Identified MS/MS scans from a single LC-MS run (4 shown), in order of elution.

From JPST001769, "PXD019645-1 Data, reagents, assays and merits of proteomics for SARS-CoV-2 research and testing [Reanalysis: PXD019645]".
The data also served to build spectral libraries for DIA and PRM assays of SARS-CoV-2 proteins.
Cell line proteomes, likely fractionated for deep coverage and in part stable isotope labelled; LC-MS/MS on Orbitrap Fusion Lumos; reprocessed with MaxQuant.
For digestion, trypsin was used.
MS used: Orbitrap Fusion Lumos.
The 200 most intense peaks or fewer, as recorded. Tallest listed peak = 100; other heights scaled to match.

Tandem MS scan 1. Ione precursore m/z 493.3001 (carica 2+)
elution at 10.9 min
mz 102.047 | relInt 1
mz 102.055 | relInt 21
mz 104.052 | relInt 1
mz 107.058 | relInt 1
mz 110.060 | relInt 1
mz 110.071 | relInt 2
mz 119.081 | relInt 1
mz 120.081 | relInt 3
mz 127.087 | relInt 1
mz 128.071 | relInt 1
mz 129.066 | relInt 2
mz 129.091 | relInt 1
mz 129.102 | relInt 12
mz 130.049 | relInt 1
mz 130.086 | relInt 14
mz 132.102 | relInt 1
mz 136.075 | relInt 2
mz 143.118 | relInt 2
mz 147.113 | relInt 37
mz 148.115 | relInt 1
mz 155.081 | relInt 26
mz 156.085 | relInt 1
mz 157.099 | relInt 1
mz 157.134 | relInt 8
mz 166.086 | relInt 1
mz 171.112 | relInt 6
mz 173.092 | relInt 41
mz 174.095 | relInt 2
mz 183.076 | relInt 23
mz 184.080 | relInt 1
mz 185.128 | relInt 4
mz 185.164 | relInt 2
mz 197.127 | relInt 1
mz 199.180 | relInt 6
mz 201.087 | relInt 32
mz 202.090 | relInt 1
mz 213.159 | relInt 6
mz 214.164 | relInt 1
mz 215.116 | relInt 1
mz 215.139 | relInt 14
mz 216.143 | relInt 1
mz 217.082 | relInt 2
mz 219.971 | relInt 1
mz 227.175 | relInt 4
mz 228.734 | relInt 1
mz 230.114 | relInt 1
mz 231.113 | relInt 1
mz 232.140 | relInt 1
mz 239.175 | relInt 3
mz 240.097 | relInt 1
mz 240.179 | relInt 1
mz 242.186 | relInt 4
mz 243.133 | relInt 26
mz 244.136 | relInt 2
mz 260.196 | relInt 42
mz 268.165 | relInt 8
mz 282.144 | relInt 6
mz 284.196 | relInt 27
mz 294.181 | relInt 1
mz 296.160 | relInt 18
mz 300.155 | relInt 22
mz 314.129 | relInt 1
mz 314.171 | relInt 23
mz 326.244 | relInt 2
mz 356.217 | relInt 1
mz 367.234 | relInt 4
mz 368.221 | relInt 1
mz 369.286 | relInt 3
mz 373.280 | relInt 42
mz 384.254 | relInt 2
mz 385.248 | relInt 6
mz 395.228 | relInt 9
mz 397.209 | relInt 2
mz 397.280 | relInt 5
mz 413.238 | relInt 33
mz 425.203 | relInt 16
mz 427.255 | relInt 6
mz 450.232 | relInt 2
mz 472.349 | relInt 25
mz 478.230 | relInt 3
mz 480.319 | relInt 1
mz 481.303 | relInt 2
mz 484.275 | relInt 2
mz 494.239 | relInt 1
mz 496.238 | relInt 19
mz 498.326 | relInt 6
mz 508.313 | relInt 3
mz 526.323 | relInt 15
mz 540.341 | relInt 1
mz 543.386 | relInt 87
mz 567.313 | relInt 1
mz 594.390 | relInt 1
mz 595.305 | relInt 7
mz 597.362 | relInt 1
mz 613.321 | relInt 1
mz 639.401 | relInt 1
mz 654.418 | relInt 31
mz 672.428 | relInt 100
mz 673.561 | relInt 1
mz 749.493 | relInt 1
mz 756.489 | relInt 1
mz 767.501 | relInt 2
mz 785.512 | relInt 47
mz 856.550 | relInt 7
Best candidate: EALEAVLIK, probability 99%
Modified residues: none
Explained intensity: 85%
Observed mass: 984.586 Da
Peaks accounted for: 147.113 -> y1; 260.196 -> y2; 373.280 -> y3; 472.349 -> y4; 543.386 -> y5; 672.428 -> y6; 785.512 -> y7; 856.550 -> y8; 201.087 -> b2; 314.171 -> b3; 613.321 -> b6; 129.102 -> y1-H2O; 130.086 -> y1-NH3; 242.186 -> y2-H2O; 654.418 -> y6-H2O; 767.501 -> y7-H2O; 384.254 -> y7-H2O++; 183.076 -> b2-H2O; 296.160 -> b3-H2O; 425.203 -> b4-H2O; 496.238 -> b5-H2O; 595.305 -> b6-H2O; 102.055 -> a1; 173.092 -> a2; 143.118 -> int AV-CO; 157.134 -> int AL-CO; 171.112 -> int AV; 185.128 -> int AL; 185.164 -> int VL-CO; 199.180 -> int LI-CO; 213.159 -> int VL; 215.139 -> int LE-CO; 227.175 -> int LI; 243.133 -> int LE; 282.144 -> int EAV-H2O; 284.196 -> int AVL; 300.155 -> int EAV; 326.244 -> int VLI; 397.280 -> int AVLI; 413.238 -> int LEAV; 148.115 -> y1 isotope; 174.095 -> a2 isotope; 184.080 -> b2-H2O isotope; 202.090 -> b2 isotope; 214.164 -> int VL isotope; 216.143 -> int LE-CO isotope; 244.136 -> int LE isotope

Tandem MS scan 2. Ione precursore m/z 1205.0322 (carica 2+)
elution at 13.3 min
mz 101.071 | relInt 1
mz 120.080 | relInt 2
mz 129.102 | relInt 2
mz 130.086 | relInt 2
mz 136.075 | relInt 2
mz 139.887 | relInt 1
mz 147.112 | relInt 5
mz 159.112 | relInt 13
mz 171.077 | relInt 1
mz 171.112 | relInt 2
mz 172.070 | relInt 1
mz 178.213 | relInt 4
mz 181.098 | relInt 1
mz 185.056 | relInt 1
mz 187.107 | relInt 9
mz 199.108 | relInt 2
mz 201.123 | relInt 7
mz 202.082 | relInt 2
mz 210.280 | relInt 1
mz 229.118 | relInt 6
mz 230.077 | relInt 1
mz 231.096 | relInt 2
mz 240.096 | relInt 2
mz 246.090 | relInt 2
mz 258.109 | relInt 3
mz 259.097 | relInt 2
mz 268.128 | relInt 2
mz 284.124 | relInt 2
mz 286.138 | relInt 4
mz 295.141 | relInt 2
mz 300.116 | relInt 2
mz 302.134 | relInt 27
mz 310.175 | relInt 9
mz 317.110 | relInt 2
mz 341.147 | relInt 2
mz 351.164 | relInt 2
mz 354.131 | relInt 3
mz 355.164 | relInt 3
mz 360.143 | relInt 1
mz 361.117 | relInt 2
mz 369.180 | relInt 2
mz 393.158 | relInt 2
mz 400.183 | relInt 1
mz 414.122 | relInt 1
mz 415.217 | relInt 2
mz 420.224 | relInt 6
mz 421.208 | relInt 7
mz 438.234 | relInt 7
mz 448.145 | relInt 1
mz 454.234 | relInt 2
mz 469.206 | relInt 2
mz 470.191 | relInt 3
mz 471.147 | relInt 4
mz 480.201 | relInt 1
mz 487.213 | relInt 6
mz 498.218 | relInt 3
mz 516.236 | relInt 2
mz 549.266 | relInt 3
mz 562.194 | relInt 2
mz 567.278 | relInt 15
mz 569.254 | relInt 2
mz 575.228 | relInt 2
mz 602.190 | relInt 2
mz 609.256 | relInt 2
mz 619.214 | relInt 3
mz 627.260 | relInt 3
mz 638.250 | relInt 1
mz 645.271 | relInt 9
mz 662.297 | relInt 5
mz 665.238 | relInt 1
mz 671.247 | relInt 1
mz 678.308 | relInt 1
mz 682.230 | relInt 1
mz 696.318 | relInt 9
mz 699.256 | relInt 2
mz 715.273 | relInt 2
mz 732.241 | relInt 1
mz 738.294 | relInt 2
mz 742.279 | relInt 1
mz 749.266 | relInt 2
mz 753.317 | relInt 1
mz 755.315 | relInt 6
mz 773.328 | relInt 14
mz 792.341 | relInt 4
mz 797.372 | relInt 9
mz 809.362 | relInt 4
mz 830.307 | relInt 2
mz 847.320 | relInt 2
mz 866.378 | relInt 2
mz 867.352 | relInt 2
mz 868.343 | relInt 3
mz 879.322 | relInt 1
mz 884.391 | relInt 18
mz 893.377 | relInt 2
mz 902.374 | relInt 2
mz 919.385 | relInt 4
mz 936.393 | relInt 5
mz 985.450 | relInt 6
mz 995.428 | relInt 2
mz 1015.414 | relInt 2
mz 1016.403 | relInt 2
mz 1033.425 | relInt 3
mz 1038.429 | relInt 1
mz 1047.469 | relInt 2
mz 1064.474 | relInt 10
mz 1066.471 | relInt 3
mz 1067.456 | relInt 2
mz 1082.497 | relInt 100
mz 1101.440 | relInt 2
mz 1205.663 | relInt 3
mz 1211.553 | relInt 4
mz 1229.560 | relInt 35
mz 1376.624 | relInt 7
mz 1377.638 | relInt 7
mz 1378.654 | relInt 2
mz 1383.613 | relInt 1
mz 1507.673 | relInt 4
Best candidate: SVDLGNSDNMFFPTSTEEQYK, probability 99%
Modified residues: none
Explained intensity: 72%
Observed mass: 2408.050 Da
Peaks accounted for: 147.112 -> y1; 310.175 -> y2; 438.234 -> y3; 567.278 -> y4; 696.318 -> y5; 797.372 -> y6; 884.391 -> y7; 985.450 -> y8; 1082.497 -> y9; 1229.560 -> y10; 1376.624 -> y11; 1507.673 -> y12; 187.107 -> b2; 302.134 -> b3; 415.217 -> b4; 902.374 -> b9; 1033.425 -> b10; 129.102 -> y1-H2O; 130.086 -> y1-NH3; 420.224 -> y3-H2O; 421.208 -> y3-NH3; 549.266 -> y4-H2O; 678.308 -> y5-H2O; 866.378 -> y7-H2O; 1064.474 -> y9-H2O; 1211.553 -> y10-H2O; 284.124 -> b3-H2O; 454.234 -> b5-H2O; 569.254 -> b6-NH3; 1015.414 -> b10-H2O; 1016.403 -> b10-NH3; 159.112 -> a2; 171.112 -> int LG; 172.070 -> int GN; 181.098 -> int PT-H2O; 199.108 -> int PT; 201.123 -> int DL-CO; 202.082 -> int NS; 229.118 -> int DL; 230.077 -> int DN; 231.096 -> int TE; 240.096 -> int EQ-H2O; 246.090 -> int NM; 258.109 -> int EQ; 286.138 -> int DLG; 295.141 -> int FF; 317.110 -> int NSD; 361.117 -> int DNM; 393.158 -> int NMF; 400.183 -> int DLGN; 448.145 -> int SDNM; 645.271 -> int PTSTEE; 101.071 -> immonium Q; 120.080 -> immonium F; 136.075 -> immonium Y; 1377.638 -> y11 isotope

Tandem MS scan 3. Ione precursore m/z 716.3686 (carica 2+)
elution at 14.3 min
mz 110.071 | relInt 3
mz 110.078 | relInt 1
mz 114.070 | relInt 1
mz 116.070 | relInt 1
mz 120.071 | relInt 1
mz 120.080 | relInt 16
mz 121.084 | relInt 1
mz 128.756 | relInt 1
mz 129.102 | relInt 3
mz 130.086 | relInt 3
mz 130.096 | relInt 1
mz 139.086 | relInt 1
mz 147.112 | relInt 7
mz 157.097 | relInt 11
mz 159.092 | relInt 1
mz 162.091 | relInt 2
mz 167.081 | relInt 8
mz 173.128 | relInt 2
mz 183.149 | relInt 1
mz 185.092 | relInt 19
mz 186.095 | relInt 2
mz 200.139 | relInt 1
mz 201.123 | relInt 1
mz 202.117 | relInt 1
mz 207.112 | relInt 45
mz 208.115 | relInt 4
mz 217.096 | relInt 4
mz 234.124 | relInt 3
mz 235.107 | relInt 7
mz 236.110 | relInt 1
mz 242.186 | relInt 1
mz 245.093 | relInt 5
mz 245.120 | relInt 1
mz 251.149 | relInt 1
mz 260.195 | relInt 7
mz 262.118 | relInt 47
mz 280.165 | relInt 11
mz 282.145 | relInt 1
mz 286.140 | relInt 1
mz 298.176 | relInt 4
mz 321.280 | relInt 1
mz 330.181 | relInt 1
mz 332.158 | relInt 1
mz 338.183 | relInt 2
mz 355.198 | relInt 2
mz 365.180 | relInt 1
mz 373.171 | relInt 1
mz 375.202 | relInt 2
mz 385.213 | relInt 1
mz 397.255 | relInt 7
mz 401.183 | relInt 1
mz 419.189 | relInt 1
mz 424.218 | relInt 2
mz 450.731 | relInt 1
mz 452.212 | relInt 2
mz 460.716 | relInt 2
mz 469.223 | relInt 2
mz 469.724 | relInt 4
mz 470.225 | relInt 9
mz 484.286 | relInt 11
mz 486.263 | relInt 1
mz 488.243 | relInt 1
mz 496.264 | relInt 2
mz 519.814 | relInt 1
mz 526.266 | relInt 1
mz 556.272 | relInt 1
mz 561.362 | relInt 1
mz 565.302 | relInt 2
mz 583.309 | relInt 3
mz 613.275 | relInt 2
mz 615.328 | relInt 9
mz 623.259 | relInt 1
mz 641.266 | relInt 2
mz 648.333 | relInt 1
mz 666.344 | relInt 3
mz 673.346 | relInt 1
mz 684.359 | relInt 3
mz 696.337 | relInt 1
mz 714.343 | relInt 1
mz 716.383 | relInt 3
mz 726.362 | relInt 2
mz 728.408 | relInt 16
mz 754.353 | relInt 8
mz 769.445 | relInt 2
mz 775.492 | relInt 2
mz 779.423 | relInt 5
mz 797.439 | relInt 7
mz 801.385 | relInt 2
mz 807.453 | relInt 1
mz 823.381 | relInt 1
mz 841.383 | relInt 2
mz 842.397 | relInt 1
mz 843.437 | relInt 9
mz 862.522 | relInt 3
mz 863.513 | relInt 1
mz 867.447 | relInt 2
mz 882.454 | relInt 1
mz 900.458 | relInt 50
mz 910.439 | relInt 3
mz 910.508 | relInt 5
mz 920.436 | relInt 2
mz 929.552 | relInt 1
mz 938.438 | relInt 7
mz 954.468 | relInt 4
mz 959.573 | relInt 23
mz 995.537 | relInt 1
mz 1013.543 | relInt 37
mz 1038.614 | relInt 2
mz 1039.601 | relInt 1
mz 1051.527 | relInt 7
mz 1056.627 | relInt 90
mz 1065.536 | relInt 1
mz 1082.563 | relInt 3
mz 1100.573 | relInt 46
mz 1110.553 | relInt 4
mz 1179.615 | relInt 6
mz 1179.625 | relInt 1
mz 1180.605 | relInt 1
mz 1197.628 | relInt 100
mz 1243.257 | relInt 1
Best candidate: SFPSLGDLMSHLK, probability 99%
Modified residues: none
Explained intensity: 61%
Observed mass: 1430.723 Da
Peaks accounted for: 147.112 -> y1; 260.195 -> y2; 397.255 -> y3; 484.286 -> y4; 615.328 -> y5; 728.408 -> y6; 843.437 -> y7; 900.458 -> y8; 450.731 -> y8++; 1013.543 -> y9; 1100.573 -> y10; 1197.628 -> y11; 235.107 -> b2; 332.158 -> b3; 419.189 -> b4; 129.102 -> y1-H2O; 130.086 -> y1-NH3; 242.186 -> y2-H2O; 882.454 -> y8-H2O; 995.537 -> y9-H2O; 1082.563 -> y10-H2O; 1179.615 -> y11-H2O; 217.096 -> b2-H2O; 401.183 -> b4-H2O; 207.112 -> a2; 157.097 -> int PS-CO; 167.081 -> int PS-H2O; 173.128 -> int SL-CO; 185.092 -> int PS; 201.123 -> int SL; 251.149 -> int HL; 280.165 -> int PSL-H2O; 286.140 -> int LGD; 298.176 -> int PSL; 338.183 -> int SHL; 355.198 -> int PSLG; 373.171 -> int SLGD; 469.223 -> int LMSH; 470.225 -> int PSLGD; 583.309 -> int PSLGDL; 110.071 -> immonium H; 120.080 -> immonium F; 121.084 -> immonium F isotope; 186.095 -> int PS isotope; 208.115 -> a2 isotope; 236.110 -> b2 isotope

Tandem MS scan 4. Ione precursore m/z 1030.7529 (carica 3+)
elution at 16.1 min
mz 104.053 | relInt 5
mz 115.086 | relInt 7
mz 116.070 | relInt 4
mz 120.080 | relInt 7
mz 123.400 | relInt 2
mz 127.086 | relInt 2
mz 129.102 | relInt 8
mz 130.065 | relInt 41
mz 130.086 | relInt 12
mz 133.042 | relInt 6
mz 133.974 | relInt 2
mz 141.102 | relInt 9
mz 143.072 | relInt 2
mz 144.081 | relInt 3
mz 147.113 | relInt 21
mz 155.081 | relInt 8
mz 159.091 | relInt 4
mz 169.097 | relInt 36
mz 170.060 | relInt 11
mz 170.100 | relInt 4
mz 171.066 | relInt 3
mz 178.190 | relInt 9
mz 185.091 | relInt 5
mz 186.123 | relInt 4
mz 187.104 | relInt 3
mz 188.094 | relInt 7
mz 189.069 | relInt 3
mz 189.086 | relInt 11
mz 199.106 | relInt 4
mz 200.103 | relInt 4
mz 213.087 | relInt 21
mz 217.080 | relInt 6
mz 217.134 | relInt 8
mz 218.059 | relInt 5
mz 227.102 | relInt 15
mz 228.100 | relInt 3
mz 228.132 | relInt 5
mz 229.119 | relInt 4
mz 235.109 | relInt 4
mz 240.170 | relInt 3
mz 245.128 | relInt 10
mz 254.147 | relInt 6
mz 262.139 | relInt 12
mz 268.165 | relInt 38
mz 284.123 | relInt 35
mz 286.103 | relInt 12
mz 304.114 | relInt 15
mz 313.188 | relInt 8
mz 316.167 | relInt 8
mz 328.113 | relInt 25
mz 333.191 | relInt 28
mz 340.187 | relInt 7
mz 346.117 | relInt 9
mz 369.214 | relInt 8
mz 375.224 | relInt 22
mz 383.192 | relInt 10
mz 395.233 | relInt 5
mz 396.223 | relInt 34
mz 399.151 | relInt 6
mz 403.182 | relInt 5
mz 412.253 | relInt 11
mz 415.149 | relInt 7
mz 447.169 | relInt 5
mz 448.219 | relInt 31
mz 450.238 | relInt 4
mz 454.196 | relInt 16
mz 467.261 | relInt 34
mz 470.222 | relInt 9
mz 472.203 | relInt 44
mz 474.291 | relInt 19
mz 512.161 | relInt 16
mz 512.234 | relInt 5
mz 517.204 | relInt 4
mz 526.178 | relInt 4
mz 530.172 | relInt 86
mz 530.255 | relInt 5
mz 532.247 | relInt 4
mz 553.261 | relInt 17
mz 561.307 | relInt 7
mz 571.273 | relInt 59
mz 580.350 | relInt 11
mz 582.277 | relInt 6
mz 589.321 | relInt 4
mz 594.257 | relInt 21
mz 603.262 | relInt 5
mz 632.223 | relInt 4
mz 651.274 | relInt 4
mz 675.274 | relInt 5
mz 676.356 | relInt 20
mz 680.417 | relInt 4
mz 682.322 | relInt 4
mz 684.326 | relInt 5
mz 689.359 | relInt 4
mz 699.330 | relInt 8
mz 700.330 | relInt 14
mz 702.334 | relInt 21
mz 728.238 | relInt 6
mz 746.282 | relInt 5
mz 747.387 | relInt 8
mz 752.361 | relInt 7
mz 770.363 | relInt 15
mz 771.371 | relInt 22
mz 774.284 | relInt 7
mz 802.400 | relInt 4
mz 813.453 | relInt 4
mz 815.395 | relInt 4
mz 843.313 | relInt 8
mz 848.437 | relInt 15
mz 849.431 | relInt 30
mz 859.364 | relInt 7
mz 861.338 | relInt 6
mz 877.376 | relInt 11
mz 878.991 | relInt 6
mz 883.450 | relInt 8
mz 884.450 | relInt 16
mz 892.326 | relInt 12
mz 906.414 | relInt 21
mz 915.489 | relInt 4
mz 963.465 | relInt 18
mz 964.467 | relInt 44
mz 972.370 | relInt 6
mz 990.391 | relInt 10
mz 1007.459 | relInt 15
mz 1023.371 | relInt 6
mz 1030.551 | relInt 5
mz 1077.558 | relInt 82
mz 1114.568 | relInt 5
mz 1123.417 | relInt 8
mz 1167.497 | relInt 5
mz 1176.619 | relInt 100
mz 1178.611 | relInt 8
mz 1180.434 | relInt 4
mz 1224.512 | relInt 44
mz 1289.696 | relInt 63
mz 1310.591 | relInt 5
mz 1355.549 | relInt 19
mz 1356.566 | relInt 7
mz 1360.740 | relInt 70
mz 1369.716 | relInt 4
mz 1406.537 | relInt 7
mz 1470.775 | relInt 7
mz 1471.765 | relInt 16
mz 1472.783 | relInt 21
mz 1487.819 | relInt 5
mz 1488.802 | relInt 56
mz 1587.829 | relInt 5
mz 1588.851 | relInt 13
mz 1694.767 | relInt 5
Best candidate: SEPDDSDPFSFDGPEIMGC[Carbamidomethyl]TGC[Carbamidomethyl]QIDWK, probability 90%
Modified residues: carbamidomethylation on C19 and carbamidomethylation on C22
Explained intensity: 13%
Observed mass: 3089.237 Da
Peaks accounted for: 147.113 -> y1; 333.191 -> y2; 448.219 -> y3; 561.307 -> y4; 689.359 -> y5; 906.414 -> y7; 1007.459 -> y8; 1167.497 -> y9; 1224.512 -> y10; 1355.549 -> y11; 217.080 -> b2; 129.102 -> y1-H2O; 130.086 -> y1-NH3; 316.167 -> y2-NH3; 526.178 -> b5-H2O; 728.238 -> b7-H2O; 189.086 -> a2; 104.053 -> immonium M; 120.080 -> immonium F; 133.042 -> immonium C(cam); 159.091 -> immonium W